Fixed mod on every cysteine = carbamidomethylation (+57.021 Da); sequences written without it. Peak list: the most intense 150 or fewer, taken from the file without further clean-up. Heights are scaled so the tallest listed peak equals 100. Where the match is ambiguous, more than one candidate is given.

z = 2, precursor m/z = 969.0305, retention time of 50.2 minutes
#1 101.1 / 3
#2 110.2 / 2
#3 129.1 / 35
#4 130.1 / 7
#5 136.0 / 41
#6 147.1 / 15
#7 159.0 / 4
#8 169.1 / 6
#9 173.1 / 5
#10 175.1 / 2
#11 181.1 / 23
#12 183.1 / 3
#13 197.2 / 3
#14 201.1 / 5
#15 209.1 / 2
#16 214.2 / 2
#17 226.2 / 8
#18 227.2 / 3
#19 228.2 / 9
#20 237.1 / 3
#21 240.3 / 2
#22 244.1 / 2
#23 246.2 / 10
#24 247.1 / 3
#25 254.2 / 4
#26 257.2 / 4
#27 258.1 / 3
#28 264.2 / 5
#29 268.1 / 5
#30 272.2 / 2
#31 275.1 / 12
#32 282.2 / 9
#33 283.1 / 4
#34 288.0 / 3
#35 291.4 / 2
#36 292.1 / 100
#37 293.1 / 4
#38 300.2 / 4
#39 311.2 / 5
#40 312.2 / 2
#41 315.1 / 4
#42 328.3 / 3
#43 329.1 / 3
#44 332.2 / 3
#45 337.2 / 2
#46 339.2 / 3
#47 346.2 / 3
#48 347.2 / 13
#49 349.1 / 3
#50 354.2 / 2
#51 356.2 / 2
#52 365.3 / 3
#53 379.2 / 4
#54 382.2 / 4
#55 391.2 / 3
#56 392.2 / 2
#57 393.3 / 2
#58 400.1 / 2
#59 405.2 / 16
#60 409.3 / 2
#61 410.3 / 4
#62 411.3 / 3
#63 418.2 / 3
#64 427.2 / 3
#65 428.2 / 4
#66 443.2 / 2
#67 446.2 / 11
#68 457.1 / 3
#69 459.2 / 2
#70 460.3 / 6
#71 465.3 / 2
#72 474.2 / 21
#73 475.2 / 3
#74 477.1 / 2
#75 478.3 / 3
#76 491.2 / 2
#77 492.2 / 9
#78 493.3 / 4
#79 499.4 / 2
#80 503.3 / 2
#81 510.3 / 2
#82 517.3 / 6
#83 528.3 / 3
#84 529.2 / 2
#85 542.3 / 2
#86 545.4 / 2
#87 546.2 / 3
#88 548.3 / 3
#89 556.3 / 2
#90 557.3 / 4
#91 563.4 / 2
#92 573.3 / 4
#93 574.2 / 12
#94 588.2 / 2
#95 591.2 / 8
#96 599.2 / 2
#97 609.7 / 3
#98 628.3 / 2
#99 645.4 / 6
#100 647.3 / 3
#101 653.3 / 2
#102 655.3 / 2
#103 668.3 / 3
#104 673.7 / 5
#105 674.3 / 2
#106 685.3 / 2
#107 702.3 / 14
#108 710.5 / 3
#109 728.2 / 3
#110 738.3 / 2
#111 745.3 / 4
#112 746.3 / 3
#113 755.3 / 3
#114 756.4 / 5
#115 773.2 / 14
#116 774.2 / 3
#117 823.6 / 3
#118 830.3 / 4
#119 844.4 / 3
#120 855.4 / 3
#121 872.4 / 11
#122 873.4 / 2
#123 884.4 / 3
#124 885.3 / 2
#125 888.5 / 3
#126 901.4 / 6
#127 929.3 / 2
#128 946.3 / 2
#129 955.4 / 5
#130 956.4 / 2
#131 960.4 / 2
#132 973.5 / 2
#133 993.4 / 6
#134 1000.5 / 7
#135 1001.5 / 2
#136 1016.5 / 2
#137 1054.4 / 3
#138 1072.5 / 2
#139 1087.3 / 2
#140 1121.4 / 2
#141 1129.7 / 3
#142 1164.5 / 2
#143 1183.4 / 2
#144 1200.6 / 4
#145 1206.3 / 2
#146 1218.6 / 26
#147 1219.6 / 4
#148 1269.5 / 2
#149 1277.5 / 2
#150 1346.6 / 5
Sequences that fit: {"YQISVKPQGYQQAVTVK": "99%"}
Molecular formula: C88H141N23O26 | Calculated monoisotopic mass: 1936.0418 Da | Precursor error: +2.4 ppm | Explained intensity: 46% | Bonds covered: 12 of 16 | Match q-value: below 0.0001 | Observed mass: 1936.046 Da
Annotated peaks:
mz,ion
129.1,y1-H2O+
147.1,y1+
228.2,y2-H2O+
246.2,y2+
264.2,a2+
275.1,b2-NH3+
292.1,b2+
347.2,y3+
405.2,b3+
446.2,y4+
474.2,b4-H2O+
492.2,b4+
493.3,b4+ 13C
517.3,y5+
563.4,a5+
573.3,b5-H2O+
574.2,b5-NH3+
591.2,b5+
628.3,y6-NH3+
645.4,y6+
702.3,b6-NH3+
756.4,y7-NH3+
773.2,y7+
774.2,y7+ 13C
1164.5,b10+
1200.6,y11-H2O+
1218.6,y11+
1219.6,y11+ 13C

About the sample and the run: Organism: Salmonella phage SPN3US. Conditions of this sample: material: cells; medium: M9CA medium with glucose. Enzyme used for proteolysis: trypsin. The instrument in this experiment was Orbitrap Fusion Lumos. Fragment tolerance: 0.5 m/z.